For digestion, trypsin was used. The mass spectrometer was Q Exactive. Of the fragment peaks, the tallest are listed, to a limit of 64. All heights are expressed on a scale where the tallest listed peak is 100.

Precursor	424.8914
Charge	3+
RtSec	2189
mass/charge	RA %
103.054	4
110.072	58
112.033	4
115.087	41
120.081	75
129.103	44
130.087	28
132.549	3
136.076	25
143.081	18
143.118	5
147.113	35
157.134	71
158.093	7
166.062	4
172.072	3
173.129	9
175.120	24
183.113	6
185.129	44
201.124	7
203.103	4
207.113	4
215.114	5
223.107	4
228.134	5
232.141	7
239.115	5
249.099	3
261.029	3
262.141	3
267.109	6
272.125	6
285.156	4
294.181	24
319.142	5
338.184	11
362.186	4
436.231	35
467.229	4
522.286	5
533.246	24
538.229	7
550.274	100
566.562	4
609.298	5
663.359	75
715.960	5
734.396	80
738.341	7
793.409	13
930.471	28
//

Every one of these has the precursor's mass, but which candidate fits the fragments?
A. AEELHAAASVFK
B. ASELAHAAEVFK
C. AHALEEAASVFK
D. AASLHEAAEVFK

D: AASLHEAAEVFK.

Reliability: 99%
Explained peaks: immonium H at 110.072, a(2) at 115.087, immonium F at 120.081, y(1)-H2O at 129.103, y(1)-NH3 at 130.087, b(2) at 143.081, y(1) at 147.113, int EAA at 272.125, y(2) at 294.181, int SLH at 338.184, b(6) at 609.298, y(7) at 793.409, y(8) at 930.471